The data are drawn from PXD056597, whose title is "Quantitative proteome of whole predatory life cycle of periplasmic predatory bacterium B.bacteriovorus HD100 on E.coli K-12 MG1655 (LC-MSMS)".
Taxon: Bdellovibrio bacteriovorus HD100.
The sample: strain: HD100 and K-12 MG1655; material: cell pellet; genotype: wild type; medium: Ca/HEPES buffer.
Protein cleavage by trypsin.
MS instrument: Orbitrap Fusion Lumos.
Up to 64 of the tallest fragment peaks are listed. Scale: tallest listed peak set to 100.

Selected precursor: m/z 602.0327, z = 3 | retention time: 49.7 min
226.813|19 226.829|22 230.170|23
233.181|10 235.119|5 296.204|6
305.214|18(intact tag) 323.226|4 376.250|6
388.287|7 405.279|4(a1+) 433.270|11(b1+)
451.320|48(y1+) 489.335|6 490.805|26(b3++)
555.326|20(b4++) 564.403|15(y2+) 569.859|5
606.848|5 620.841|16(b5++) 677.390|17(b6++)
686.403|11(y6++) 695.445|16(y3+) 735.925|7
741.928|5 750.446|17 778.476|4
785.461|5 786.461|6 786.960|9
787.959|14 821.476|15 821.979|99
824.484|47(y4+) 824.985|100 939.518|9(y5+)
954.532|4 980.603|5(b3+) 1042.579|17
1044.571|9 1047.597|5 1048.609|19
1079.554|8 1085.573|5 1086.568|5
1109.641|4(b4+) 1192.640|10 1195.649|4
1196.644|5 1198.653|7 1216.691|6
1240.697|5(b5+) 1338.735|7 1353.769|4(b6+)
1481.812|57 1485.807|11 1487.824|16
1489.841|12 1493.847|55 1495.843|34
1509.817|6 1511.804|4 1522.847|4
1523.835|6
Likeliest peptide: [TMTpro]-QK[TMTpro]DEMIK[TMTpro]
Reliability: 0.99
Elemental formula: C61[13C]21H141N13[15N]6O22S
Matched intensity: 28%
Bonds covered: 6 of 6
Protein's organism: Bdellovibrio bacteriovorus
Observed mass: 1803.076 Da